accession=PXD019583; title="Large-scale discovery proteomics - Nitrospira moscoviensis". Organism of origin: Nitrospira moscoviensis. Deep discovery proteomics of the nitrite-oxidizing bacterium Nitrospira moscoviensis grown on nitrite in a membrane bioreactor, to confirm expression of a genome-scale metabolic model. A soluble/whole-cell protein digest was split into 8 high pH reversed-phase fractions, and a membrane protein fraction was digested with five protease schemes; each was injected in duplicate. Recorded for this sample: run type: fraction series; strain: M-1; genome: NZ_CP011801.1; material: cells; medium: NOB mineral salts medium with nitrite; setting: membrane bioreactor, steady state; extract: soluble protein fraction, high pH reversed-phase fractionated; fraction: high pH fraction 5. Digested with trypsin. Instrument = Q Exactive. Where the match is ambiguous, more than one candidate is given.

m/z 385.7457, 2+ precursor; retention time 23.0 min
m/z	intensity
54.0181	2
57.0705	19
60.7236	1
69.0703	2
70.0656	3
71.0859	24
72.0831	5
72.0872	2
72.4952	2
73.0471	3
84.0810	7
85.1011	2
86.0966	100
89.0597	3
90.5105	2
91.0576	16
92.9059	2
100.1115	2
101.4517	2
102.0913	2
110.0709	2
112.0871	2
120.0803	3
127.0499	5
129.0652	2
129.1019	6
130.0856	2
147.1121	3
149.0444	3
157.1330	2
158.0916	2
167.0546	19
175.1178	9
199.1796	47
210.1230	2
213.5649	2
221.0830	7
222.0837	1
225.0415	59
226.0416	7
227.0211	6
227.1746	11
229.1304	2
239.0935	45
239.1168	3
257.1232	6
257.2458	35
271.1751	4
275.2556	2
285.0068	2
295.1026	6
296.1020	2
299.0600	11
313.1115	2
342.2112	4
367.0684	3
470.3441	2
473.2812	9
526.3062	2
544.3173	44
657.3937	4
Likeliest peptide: LIAGGAIR - 98%
PTMs: none
Formula: C34H63N11O9
Theoretical neutral mass: 769.4810 Da
Intensity explained: 41%
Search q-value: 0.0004
Protein match: Putative 2-deoxycytidine 5-triphosphate deaminase (NITMOv2_4080, A0A0K2GHY9)
Protein positions: 18-25
Assignments: 86.0966 is L/I immonium, 199.1796 is a2, 544.3173 is y6, 227.1746 is b2, 473.2812 is y5, 175.1178 is y1, 257.1232 is AGGA internal, 271.1751 is y2-NH3, 657.3937 is y7, 342.2112 is y3-NH3, 158.0916 is y1-NH3, 112.0871 is R-NH3 immonium